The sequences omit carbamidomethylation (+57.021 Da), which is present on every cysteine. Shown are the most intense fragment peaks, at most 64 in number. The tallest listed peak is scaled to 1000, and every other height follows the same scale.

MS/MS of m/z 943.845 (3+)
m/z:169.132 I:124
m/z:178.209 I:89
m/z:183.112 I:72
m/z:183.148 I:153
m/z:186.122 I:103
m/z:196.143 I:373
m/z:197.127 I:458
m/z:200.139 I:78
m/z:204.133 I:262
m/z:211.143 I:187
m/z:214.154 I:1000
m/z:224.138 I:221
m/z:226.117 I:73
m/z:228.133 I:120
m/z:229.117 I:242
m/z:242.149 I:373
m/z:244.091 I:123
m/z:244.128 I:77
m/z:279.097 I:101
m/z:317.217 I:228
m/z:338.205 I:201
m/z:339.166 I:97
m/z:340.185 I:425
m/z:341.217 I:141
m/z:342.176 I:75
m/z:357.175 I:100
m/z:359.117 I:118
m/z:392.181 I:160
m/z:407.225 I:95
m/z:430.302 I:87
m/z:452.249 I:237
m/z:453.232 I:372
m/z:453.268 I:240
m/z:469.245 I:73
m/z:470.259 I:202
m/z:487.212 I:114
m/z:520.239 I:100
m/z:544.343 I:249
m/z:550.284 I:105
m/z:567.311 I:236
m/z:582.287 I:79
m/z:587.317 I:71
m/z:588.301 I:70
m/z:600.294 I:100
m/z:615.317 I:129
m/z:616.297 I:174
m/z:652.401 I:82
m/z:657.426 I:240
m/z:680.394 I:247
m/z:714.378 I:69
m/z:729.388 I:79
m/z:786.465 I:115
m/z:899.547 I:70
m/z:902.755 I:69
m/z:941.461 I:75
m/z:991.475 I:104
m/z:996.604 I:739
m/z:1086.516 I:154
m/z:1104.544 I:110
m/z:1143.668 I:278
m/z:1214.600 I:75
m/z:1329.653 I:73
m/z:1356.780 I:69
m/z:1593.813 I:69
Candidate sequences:
  QILDYINEDKIQNVFPLEINLLGK (high)
Theoretical neutral mass: 2828.5324 Da
Bonds covered: 12 of 23
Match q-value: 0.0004
From protein: histidine kinase (Fjoh_3936, A5FCX0)
Location: 77-100
Measured neutral mass: 2828.513 Da
What each peak is: 204.133 is y2 +GK, 317.217 is y3 +L, 430.302 is y4 +L, 544.343 is y5 +N, 657.426 is y6 +I, 786.465 is y7 +E, 899.547 is y8 +L, 996.604 is y9 +P, 1143.668 is y10 +F, 1356.780 is y12 +NV, 242.149 is b2 +QI, 470.259 is b4 +LD, 186.122 is y2-18, 224.138 is b2-18, 338.205 is b3-17, 452.249 is b4-18, 453.232 is b4-17, 615.317 is b5-18, 616.297 is b5-17, 1214.600 is b10-18, 214.154 is a2, 183.148 is internal-PL-28, 200.139 is internal-IN-28, 211.143 is internal-PL, 228.133 is internal-IN, 229.117 is internal-LD, 244.091 is internal-NE, 244.128 is internal-DK, 279.097 is internal-DY, 339.166 is internal-INE-18, 340.185 is internal-PLE, 341.217 is internal-INL, 342.176 is internal-QNV, 357.175 is internal-INE, 359.117 is internal-NED, 392.181 is internal-LDY, 453.268 is internal-PLEI, 487.212 is internal-NEDK, 520.239 is internal-YINE, 567.311 is internal-PLEIN, 680.394 is internal-PLEINL

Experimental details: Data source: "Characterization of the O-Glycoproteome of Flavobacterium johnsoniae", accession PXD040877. Sampled organism(s): Flavobacterium johnsoniae UW101. Conditions of this sample: strain: UW101; material: soluble fraction; extract: SDS-PAGE gel bands, trypsin digest. Digest: trypsin. Recorded on Orbitrap Fusion Lumos.